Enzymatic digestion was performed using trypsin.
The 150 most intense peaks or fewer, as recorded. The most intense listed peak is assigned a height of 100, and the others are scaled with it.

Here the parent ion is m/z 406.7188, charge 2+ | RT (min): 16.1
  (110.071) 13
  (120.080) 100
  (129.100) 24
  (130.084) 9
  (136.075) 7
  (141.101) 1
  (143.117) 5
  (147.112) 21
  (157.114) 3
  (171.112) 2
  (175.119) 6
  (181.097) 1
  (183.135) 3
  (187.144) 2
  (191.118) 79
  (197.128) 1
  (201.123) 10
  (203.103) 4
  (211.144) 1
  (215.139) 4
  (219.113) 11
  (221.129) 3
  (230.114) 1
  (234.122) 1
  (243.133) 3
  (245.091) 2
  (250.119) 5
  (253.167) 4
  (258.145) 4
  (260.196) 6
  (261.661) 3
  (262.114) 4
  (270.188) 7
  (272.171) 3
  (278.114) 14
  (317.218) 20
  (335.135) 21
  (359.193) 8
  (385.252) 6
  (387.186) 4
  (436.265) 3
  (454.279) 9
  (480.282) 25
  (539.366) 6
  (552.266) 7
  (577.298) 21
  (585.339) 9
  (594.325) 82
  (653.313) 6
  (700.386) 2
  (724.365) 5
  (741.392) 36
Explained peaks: F immonium (120.080); y5 (594.325); a2 (191.118); y6 (741.392); y4 (480.282); int(NYG) (335.135); y1 (147.112); y5-NH3 (577.298); y3 (317.218); int(NY) (278.114); b2 (219.113); y1-NH3 (130.084); Y immonium (136.075); y2 (260.196); int(NY-CO) (250.119); y6-NH3 (724.365); int(GL-CO) (143.117); int(GL) (171.112)
Peptide: AFNYGLK, almost certain
Chemical formula: C39H57N9O10
Theoretical neutral mass: 811.4228 Da
Error: +0.3 ppm
Explained intensity: 74%
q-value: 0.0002
Observed mass: 811.423 Da